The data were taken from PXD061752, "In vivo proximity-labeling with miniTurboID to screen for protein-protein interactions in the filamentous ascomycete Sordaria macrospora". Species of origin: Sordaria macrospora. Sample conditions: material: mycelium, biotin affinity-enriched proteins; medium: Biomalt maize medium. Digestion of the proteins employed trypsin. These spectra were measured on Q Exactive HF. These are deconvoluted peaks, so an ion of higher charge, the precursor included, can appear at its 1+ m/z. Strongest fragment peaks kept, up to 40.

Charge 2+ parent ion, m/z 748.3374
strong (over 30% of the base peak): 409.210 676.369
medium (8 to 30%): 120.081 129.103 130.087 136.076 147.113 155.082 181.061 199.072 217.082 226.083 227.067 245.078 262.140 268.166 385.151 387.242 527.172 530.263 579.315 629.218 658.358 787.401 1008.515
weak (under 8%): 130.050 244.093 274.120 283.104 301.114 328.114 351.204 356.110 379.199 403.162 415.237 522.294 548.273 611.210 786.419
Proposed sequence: EDENGFQPGLFDK
Estimated probability: 99%
Modified residues: none | Elemental formula: C66H94N16O24 | Theoretical neutral mass: 1494.6627 Da | Error: -1.6 ppm | Bond coverage: 8 of 12 | Taxon: Sordaria macrospora
Interpreted peaks: [(147.113, "y1"), (262.140, "y2"), (409.210, "y3"), (522.294, "y4"), (579.315, "y5"), (676.369, "y6"), (1008.515, "y9"), (245.078, "b2"), (129.103, "y1-H2O"), (130.087, "y1-NH3"), (658.358, "y6-H2O"), (786.419, "y7-H2O"), (787.401, "y7-NH3"), (227.067, "b2-H2O"), (356.110, "b3-H2O"), (527.172, "b5-H2O"), (217.082, "a2"), (155.082, "int(PG)"), (226.083, "int(EN-H2O)"), (244.093, "int(EN)"), (268.166, "int(PGL)"), (283.104, "int(ENG-H2O)"), (301.114, "int(ENG)"), (415.237, "int(PGLF)"), (530.263, "int(PGLFD)"), (120.081, "immonium F")]